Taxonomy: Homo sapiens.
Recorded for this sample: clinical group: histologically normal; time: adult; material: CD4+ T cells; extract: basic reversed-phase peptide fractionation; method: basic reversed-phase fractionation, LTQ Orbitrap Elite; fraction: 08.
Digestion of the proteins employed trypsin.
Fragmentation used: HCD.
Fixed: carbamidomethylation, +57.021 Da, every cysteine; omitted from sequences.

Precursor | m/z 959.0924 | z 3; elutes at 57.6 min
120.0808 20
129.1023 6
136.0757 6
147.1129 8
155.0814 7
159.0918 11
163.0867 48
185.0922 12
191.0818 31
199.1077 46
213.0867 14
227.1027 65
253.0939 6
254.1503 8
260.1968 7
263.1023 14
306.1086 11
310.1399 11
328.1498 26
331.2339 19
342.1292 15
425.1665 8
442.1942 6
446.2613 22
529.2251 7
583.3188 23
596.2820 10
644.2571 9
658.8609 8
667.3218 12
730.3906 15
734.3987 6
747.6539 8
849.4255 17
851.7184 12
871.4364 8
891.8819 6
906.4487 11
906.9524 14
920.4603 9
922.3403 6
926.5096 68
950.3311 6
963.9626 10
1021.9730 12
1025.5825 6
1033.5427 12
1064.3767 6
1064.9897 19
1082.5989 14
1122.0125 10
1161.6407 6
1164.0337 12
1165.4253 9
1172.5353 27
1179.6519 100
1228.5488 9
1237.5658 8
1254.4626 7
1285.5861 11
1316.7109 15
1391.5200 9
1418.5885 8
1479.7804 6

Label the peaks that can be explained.
y1	147.1129
y2	260.1968
y3	331.2339
y4	446.2613
y5	583.3188
y6	730.3906
y8	926.5096
y9	1025.5825
y10	1082.5989
y11	1179.6519
y12	1316.7109
y12²⁺	658.8609
y13	1479.7804
y16²⁺	906.4487
y17²⁺	963.9626
y19²⁺	1064.9897
y20²⁺	1122.0125
y21²⁺	1172.5353
y23²⁺	1285.5861
b1	191.0818
b2	306.1086
b9	1064.3767
y1-H2O	129.1023
y11-H2O	1161.6407
y21-NH3²⁺	1164.0337
y22-NH3²⁺	1228.5488
a1	163.0867
int(PG)	155.0814
int(DP-CO)	185.0922
int(PE-CO)	199.1077
int(DP)	213.0867
int(PE)	227.1027
int(HD)	253.0939
int(PGV)	254.1503
int(PET-H2O)	310.1399
int(PET)	328.1498
int(DPE)	342.1292
int(PETN)	442.1942
int(PETNS)	529.2251
int(PVFHD)	596.2820
int(PETNSD)	644.2571
int(PVFHDA)	667.3218
immonium F	120.0808
immonium Y	136.0757
y16²⁺+i	906.9524

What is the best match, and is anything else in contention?
[Carbamyl]-FDPETNSDDACTYHPGVPVFHDALK [99%]

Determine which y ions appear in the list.
y1, y2, y3, y4, y5, y6, y8, y9, y10, y11, y12, y13, y16, y17, y19, y20, y21 and y23.

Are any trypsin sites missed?
Zero.

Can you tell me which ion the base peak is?
The signal at m/z 1179.6519 is annotated y11: the last 11 residues (PGVPVFHDALK), charge 1+.

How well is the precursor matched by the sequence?
Calculated m/z 959.0925 implies an error of -0.1 ppm.